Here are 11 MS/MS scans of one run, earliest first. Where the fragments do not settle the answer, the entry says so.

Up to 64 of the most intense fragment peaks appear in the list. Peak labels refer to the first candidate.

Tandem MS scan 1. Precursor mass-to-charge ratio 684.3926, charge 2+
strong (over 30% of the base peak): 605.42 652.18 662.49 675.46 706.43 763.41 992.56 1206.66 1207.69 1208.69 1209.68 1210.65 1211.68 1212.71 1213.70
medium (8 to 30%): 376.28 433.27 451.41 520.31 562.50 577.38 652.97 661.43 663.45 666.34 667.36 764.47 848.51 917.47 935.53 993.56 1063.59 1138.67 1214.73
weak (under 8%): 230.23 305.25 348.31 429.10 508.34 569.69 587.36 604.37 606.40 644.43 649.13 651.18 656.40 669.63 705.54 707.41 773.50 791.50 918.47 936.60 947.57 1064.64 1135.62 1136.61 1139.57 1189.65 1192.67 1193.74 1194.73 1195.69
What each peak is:
| m/z | ion |
|---|---|
| 348.31 | a1 |
| 376.28 | b1 |
| 433.27 | b2 |
| 451.41 | y1 |
| 508.34 | y2 |
| 520.31 | b3 |
| 577.38 | b4 |
| 587.36 | y3-18 |
| 605.42 | y3 |
| 606.40 | y3 13C |
| 644.43 | y4-18 |
| 662.49 | y4 |
| 663.45 | y4 13C |
| 675.46 | prec-18^2 |
| 706.43 | b5 |
| 707.41 | b5 13C |
| 763.41 | b6 |
| 764.47 | b6 13C |
| 773.50 | y5-18 |
| 791.50 | y5 |
| 848.51 | y6 |
| 917.47 | b8 |
| 935.53 | y7 |
| 936.60 | y7 13C |
| 992.56 | y8 |
| 993.56 | y8 13C |
Call: [TMTpro]-AGSGEGPGK[TMTpro] - 0.99

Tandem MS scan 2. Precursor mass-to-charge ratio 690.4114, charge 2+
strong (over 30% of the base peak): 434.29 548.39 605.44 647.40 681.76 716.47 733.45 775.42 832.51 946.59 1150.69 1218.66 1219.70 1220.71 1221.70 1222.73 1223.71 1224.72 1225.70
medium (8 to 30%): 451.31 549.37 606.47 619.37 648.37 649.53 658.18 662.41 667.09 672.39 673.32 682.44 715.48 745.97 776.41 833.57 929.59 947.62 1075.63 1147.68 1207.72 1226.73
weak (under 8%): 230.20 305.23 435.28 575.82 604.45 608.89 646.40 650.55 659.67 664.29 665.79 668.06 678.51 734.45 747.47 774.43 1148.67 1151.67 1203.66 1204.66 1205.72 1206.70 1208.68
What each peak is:
| m/z | ion |
|---|---|
| 434.29 | b1 |
| 435.28 | b1 13C |
| 451.31 | y1 |
| 548.39 | y2 |
| 549.37 | y2 13C |
| 605.44 | y3 |
| 606.47 | y3 13C |
| 619.37 | a3 |
| 647.40 | b3 |
| 648.37 | b3 13C |
| 681.76 | prec-18^2 |
| 715.48 | y4-18 |
| 733.45 | y4 |
| 734.45 | y4 13C |
| 747.47 | a4 |
| 775.42 | b4 |
| 776.41 | b4 13C |
| 832.51 | y5 |
| 833.57 | y5 13C |
| 929.59 | b6 or y6-17 |
| 946.59 | y6 |
| 947.62 | y6 13C |
Call: [TMTpro]-ENVQGPK[TMTpro] - 0.98

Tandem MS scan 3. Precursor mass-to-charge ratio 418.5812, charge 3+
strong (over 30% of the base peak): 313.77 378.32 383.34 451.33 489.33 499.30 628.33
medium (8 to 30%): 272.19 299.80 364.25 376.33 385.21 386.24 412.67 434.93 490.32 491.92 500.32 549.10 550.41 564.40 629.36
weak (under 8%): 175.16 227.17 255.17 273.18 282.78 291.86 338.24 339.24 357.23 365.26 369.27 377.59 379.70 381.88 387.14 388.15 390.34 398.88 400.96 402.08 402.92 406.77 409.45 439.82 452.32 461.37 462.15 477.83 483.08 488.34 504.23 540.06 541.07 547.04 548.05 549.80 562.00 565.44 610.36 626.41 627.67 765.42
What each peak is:
| m/z | ion |
|---|---|
| 255.17 | y2-17 |
| 272.19 | y2 |
| 313.77 | b3^2 |
| 376.33 | b1 |
| 378.32 | b4^2 |
| 383.34 | y6^2 |
| 386.24 | y3 |
| 387.14 | y3 13C |
| 412.67 | prec-18^3 |
| 434.93 | b5^2 |
| 461.37 | a2 |
| 489.33 | b2 |
| 490.32 | b2 13C |
| 491.92 | b6^2 |
| 499.30 | y4 |
| 500.32 | y4 13C |
| 610.36 | y5-18 |
| 626.41 | b3 |
| 628.33 | y5 |
| 629.36 | y5 13C |
| 765.42 | y6 |
Call: [TMTpro]-ALHELNPR - 0.99

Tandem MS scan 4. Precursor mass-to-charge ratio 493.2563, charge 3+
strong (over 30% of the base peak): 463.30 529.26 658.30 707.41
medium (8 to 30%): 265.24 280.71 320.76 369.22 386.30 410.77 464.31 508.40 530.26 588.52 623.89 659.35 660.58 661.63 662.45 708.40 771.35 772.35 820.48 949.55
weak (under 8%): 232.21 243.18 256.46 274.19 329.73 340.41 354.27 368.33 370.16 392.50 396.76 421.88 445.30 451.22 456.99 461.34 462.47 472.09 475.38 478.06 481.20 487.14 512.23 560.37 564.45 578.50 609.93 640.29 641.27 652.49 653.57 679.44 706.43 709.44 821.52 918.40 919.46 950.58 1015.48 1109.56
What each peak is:
| m/z | ion |
|---|---|
| 232.21 | y2 |
| 265.24 | y4^2 |
| 280.71 | b3^2 |
| 320.76 | y5-18^2 |
| 329.73 | y5^2 |
| 369.22 | y3 |
| 370.16 | y3 13C |
| 386.30 | y6^2 |
| 410.77 | b5^2 |
| 445.30 | b2-18 |
| 463.30 | b2 |
| 464.31 | b2 13C |
| 475.38 | b6^2 |
| 508.40 | y8^2 |
| 512.23 | y4-17 |
| 529.26 | y4 |
| 530.26 | y4 13C |
| 560.37 | b3 |
| 623.89 | b8^2 |
| 640.29 | y5-18 |
| 652.49 | b9^2 |
| 658.30 | y5 |
| 659.35 | y5 13C |
| 679.44 | a4 |
| 707.41 | b4 |
| 708.40 | b4 13C |
| 771.35 | y6 |
| 772.35 | y6 13C |
| 820.48 | b5 |
| 821.52 | b5 13C |
| 918.40 | y7 |
| 919.46 | y7 13C |
| 949.55 | b6 |
| 950.58 | b6 13C |
| 1015.48 | y8 |
| 1109.56 | b7 |
Call: [TMTpro]-SAPFIEC[Carbamidomethyl]HGR - 0.70; or [TMTpro]-ASPFLEC[Carbamidomethyl]HGR - 0.25
Different peptides fit this precursor.

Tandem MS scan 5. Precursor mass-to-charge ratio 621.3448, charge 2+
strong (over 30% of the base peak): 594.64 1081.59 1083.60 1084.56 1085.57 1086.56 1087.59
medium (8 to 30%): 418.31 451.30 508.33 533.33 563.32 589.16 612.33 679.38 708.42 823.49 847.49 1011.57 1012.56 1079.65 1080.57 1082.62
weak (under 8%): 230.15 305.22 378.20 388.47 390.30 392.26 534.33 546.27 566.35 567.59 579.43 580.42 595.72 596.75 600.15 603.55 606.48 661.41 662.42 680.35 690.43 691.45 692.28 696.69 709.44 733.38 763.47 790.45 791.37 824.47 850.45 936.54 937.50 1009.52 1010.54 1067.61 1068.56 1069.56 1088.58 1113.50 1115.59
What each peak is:
| m/z | ion |
|---|---|
| 378.20 | y3-17 |
| 392.26 | b1 |
| 451.30 | a2 |
| 546.27 | y5-17 |
| 563.32 | y5 |
| 566.35 | b3 |
| 612.33 | prec-18^2 |
| 661.41 | b4-18 |
| 679.38 | b4 |
| 680.35 | b4 13C |
| 763.47 | y7 |
| 847.49 | b6 |
| 850.45 | y8 |
| 1010.54 | b7 |
| 1067.61 | b8 |
| 1068.56 | b8 13C |
Call: [TMTpro]-SSSLPAYGR - 0.90

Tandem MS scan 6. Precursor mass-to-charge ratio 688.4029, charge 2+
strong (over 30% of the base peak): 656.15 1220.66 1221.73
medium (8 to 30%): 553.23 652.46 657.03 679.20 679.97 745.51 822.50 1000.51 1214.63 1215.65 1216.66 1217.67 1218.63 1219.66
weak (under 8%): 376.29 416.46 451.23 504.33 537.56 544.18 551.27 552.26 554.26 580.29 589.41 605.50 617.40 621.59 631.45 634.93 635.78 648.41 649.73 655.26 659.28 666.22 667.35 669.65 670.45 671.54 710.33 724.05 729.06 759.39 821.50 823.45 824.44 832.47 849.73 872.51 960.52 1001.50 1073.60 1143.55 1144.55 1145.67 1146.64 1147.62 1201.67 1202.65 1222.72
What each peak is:
| m/z | ion |
|---|---|
| 376.29 | b1 |
| 504.33 | b2 |
| 589.41 | a3 |
| 617.40 | b3 |
| 631.45 | y5 |
| 679.20 | prec-18^2 |
| 745.51 | b4 |
| 759.39 | y6 |
| 832.47 | b5 |
| 872.51 | y7 |
| 960.52 | b6 |
| 1000.51 | y8 |
| 1001.50 | y8 13C |
| 1073.60 | b7 |
| 1201.67 | b8 |
| 1202.65 | b8 13C |
Call: [TMTpro]-AQLQSQLQR - 0.90

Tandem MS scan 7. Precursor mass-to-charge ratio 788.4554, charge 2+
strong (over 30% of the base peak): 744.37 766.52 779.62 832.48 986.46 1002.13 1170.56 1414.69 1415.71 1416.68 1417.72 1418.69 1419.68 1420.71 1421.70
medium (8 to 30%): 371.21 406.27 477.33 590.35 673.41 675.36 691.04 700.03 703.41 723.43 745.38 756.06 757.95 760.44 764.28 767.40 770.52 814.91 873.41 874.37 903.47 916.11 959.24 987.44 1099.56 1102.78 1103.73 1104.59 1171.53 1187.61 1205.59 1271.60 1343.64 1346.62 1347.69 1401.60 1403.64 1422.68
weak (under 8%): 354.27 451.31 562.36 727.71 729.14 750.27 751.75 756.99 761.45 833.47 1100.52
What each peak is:
| m/z | ion |
|---|---|
| 354.27 | y3-17 |
| 371.21 | y3 |
| 406.27 | b1 |
| 477.33 | b2 |
| 562.36 | a3 |
| 590.35 | b3 |
| 673.41 | y6 |
| 675.36 | a4 |
| 703.41 | b4 |
| 744.37 | y7 |
| 745.38 | y7 13C |
| 779.62 | prec-18^2 |
| 832.48 | b5 |
| 833.47 | b5 13C |
| 873.41 | y8 |
| 874.37 | y8 13C |
| 903.47 | b6 |
| 986.46 | y9 |
| 987.44 | y9 13C |
| 1099.56 | y10 |
| 1100.52 | y10 13C |
| 1104.59 | b8 |
| 1170.56 | y11 |
| 1171.53 | y11 13C |
| 1187.61 | b9-18 |
| 1205.59 | b9 |
Call: [TMTpro]-TALLEANSTPVR - 0.99

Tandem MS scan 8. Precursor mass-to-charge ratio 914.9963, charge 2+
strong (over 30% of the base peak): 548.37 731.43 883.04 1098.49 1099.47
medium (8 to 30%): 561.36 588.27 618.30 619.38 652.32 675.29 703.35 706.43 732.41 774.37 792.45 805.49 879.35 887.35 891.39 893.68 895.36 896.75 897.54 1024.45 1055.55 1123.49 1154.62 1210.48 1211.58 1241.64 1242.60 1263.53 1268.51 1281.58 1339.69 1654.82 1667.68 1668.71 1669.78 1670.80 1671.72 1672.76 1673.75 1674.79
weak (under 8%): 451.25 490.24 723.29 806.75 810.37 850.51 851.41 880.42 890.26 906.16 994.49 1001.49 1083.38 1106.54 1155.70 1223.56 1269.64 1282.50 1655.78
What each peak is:
| m/z | ion |
|---|---|
| 490.24 | b2 |
| 561.36 | b3 |
| 588.27 | y6 |
| 618.30 | b4 |
| 619.38 | b4 13C |
| 675.29 | y7 |
| 703.35 | a5 |
| 731.43 | b5 |
| 732.41 | b5 13C |
| 774.37 | y8 |
| 810.37 | b6-18 |
| 887.35 | y9 |
| 906.16 | prec-18^2 |
| 1001.49 | y11 |
| 1055.55 | b9 |
| 1098.49 | y12 |
| 1099.47 | y12 13C |
| 1154.62 | b10 |
| 1155.70 | b10 13C |
| 1211.58 | y13 |
| 1223.56 | b11-18 |
| 1241.64 | b11 |
| 1242.60 | b11 13C |
| 1268.51 | y14 |
| 1269.64 | y14 13C |
| 1339.69 | y15 |
| 1654.82 | b16 |
| 1655.78 | b16 13C |
Call: [TMTpro]-GQAGLPGGLVSPGSGDR - 0.99

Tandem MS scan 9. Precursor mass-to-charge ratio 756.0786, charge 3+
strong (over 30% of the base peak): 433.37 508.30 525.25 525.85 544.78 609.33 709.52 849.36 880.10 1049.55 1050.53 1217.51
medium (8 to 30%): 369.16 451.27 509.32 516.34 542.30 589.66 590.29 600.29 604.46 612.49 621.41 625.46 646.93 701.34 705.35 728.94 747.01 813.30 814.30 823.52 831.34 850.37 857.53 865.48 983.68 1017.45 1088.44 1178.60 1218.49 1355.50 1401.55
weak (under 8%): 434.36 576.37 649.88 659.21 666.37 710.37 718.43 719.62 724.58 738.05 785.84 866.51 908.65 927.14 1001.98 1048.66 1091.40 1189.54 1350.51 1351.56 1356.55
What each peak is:
| m/z | ion |
|---|---|
| 433.37 | y5^2 or y1-18 |
| 451.27 | y1 |
| 508.30 | y2 |
| 525.25 | y7^2 |
| 544.78 | b9^2 |
| 576.37 | b3 |
| 589.66 | y8^2 |
| 600.29 | b10-18^2 |
| 609.33 | b10^2 |
| 621.41 | y3 |
| 625.46 | y9^2 |
| 701.34 | b12^2 |
| 705.35 | b4 |
| 709.52 | y11^2 |
| 823.52 | b14^2 |
| 831.34 | b6-18 |
| 849.36 | b6 |
| 850.37 | b6 13C |
| 865.48 | y5 |
| 866.51 | y5 13C |
| 880.10 | b15^2 |
| 908.65 | b16^2 |
| 1017.45 | b8 |
| 1049.55 | y7 |
| 1050.53 | y7 13C |
| 1088.44 | b9 |
| 1178.60 | y8 |
| 1217.51 | b10 |
| 1218.49 | b10 13C |
| 1401.55 | b12 |
Call: [TMTpro]-AEAEGSPAAEPSPFLGK[TMTpro] - 0.99

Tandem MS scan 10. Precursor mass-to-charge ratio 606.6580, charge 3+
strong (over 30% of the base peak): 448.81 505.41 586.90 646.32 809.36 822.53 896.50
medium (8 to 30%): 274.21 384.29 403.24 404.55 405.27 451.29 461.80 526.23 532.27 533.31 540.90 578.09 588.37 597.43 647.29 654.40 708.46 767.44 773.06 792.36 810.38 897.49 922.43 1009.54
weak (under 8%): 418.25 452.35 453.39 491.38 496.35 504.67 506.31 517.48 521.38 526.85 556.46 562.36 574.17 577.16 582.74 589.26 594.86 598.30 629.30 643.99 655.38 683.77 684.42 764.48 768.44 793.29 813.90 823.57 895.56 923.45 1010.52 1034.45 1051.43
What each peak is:
| m/z | ion |
|---|---|
| 274.21 | y2 |
| 384.29 | b4^2 |
| 403.24 | y3 |
| 405.27 | y6^2 |
| 448.81 | b5^2 |
| 461.80 | y7^2 |
| 491.38 | b2 |
| 496.35 | b6-18^2 |
| 505.41 | b6^2 |
| 526.23 | y8^2 |
| 532.27 | y4 |
| 578.09 | b7-18^2 |
| 582.74 | y9^2 |
| 586.90 | b7^2 |
| 629.30 | y5-17 |
| 643.99 | b8^2 |
| 646.32 | y5 |
| 647.29 | y5 13C |
| 654.40 | b3 |
| 767.44 | b4 |
| 768.44 | b4 13C |
| 773.06 | b10^2 |
| 792.36 | y6-17 |
| 793.29 | y6-17 13C |
| 809.36 | y6 |
| 810.38 | y6 13C |
| 822.53 | b11^2 |
| 896.50 | b5 |
| 897.49 | b5 13C |
| 922.43 | y7 |
| 923.45 | y7 13C |
| 1009.54 | b6 |
| 1010.52 | b6 13C |
| 1034.45 | y8-17 |
| 1051.43 | y8 |
Call: [TMTpro]-VSYLEIYNEEVR - 0.99

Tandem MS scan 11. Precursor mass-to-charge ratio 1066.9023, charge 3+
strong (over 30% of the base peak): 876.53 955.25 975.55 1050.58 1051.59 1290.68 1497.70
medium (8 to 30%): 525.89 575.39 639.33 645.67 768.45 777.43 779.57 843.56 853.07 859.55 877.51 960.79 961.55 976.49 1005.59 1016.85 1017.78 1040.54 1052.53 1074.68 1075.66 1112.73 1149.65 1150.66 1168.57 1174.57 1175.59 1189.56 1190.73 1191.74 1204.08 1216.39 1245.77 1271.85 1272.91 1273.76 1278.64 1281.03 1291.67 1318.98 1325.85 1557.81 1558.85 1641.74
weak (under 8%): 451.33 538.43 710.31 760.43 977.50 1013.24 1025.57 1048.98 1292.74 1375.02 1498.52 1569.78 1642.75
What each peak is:
| m/z | ion |
|---|---|
| 451.33 | y1 |
| 525.89 | y7^2 |
| 538.43 | y2 |
| 575.39 | y8^2 |
| 639.33 | y3 |
| 760.43 | b4-17 |
| 768.45 | y4 |
| 777.43 | b4 |
| 779.57 | b12^2 |
| 853.07 | b13^2 |
| 876.53 | b5 |
| 877.51 | b5 13C |
| 955.25 | y15^2 |
| 975.55 | b6 |
| 976.49 | b6 13C |
| 1005.59 | y16^2 |
| 1025.57 | b16^2 |
| 1050.58 | y7 |
| 1051.59 | y7 13C |
| 1074.68 | b7 |
| 1075.66 | b7 13C |
| 1112.73 | y18^2 |
| 1149.65 | y8 |
| 1150.66 | y8 13C |
| 1189.56 | b8 |
| 1190.73 | b8 13C |
| 1216.39 | b20^2 |
| 1271.85 | b21-18^2 |
| 1278.64 | y9 |
| 1281.03 | b21^2 |
| 1290.68 | b9 |
| 1291.67 | b9 13C |
| 1557.81 | b12 |
| 1641.74 | y12 |
| 1642.75 | y12 13C |
Call: [TMTpro]-ETELVVVDTPGIFDTEVPNAETSK[TMTpro] - 0.99

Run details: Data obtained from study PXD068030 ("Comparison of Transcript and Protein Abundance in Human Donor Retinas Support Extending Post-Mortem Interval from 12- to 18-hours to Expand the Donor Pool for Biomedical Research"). Taxon: Homo sapiens. Digested with trypsin. How were the spectra acquired? On Orbitrap Eclipse, using CID. Fragment masses are of low resolution, good to about 0.5 m/z.